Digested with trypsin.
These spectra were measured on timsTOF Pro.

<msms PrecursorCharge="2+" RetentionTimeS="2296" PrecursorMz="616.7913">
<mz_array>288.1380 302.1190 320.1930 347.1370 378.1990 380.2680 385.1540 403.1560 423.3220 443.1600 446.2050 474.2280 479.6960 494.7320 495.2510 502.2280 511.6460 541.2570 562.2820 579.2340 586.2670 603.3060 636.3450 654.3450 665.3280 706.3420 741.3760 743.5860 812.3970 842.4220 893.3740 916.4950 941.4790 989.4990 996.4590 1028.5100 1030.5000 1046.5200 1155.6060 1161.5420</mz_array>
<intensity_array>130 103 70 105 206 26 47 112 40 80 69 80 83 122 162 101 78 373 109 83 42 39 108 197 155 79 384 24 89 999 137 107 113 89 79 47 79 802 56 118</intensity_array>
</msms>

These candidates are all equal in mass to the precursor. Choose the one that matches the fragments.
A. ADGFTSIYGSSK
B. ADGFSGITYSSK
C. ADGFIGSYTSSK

Candidate A. Count of matched b and y ions: 10 for A, 6 for B and 5 for C.

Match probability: 99%
Annotated peaks: y4 at 378.1990, y9^2 at 495.2510, y5 at 541.2570, b6 at 579.2340, y6-18 at 636.3450, y6 at 654.3450, y7 at 741.3760, y8 at 842.4220, y9 at 989.4990, y10-18 at 1028.5100, y10 at 1046.5200, y11 at 1161.5420